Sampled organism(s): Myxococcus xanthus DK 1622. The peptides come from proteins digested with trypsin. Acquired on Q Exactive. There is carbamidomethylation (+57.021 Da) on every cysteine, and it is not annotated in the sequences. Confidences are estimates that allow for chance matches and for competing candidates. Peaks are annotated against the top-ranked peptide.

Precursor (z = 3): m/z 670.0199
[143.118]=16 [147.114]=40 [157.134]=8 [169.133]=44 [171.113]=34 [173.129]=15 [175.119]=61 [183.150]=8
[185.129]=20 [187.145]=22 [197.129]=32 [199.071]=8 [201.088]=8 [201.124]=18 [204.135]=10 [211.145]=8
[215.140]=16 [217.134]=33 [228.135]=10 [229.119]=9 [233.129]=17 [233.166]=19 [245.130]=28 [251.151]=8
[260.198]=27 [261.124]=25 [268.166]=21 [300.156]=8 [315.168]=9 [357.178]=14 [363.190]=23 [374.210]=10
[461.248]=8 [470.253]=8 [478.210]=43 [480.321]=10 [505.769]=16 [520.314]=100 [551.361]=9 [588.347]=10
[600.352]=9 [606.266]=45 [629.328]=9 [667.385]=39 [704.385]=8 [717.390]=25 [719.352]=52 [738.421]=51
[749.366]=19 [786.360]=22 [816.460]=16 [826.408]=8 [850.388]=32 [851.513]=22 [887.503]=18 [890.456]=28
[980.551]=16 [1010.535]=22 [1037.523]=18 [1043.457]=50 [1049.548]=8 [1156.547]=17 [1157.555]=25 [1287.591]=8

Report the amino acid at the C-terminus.
Lysine, i.e. K.

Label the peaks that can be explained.
  147.114 y1
  260.198 y2
  520.314 y4
  667.385 y5
  738.421 y6
  851.513 y7
  980.551 y8
  171.113 b2
  480.321 b5
  551.361 b6
  1157.555 b11
  143.118 a2
  268.166 internal GLP
  374.210 internal PYL

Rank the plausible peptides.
{"LGLPVASTCEELAFPYLK": "99%"}